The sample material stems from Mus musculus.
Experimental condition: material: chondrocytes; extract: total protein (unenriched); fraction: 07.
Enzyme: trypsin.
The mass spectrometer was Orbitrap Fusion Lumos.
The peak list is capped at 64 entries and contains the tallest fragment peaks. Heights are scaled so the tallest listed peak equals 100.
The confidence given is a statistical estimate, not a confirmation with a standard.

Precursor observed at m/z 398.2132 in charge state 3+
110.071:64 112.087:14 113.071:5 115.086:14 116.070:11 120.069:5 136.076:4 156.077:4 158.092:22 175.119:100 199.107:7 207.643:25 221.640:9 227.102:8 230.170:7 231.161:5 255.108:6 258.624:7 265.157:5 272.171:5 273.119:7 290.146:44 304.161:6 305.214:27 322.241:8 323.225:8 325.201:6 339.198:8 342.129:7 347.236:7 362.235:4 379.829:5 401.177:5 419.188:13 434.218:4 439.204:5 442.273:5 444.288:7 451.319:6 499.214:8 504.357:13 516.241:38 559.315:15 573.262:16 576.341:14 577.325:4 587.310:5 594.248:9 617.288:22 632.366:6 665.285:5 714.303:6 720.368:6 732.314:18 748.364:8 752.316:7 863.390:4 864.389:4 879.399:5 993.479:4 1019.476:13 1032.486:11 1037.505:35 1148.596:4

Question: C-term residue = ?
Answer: R (arginine).

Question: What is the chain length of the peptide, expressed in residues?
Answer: It contains 7 residues.

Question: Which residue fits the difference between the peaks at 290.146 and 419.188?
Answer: For a gap of 129.042, the match is glutamate (E), with residue mass 129.043.

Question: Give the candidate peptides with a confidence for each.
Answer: [+304.2071]-RDTPEDR (confident, 99%)

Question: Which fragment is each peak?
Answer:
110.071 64 ?
112.087 14 immonium R-NH3
113.071 5 ?
115.086 14 ?
116.070 11 ?
120.069 5 ?
136.076 4 ?
156.077 4 ?
158.092 22 y(1)-NH3
175.119 100 y(1)
199.107 7 int(TP)
207.643 25 ?
221.640 9 ?
227.102 8 int(PE)
230.170 7 ?
231.161 5 b(1)++
255.108 6 ?
258.624 7 y(4)++
265.157 5 ?
272.171 5 ?
273.119 7 y(2)-NH3
290.146 44 y(2)
304.161 6 ?
305.214 27 intact tag
322.241 8 ?
323.225 8 ?
325.201 6 ?
339.198 8 b(3)++
342.129 7 int(PED)
347.236 7 ?
362.235 4 ?
379.829 5 ?
401.177 5 y(3)-H2O
419.188 13 y(3)
434.218 4 ?
439.204 5 ?
442.273 5 ?
444.288 7 ?
451.319 6 ?
499.214 8 y(4)-NH3
504.357 13 ?
516.241 38 y(4)
559.315 15 b(2)-NH3
573.262 16 ?
576.341 14 b(2)
577.325 4 ?
587.310 5 ?
594.248 9 ?
617.288 22 y(5)
632.366 6 ?
665.285 5 ?
714.303 6 y(6)-H2O
720.368 6 ?
732.314 18 y(6)
748.364 8 ?
752.316 7 ?
863.390 4 ?
864.389 4 ?
879.399 5 ?
993.479 4 ?
1019.476 13 ?
1032.486 11 ?
1037.505 35 ?
1148.596 4 ?

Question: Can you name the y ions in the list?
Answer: y1, y2, y3, y4, y5 and y6.

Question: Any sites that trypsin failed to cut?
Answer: 1 found, after R1.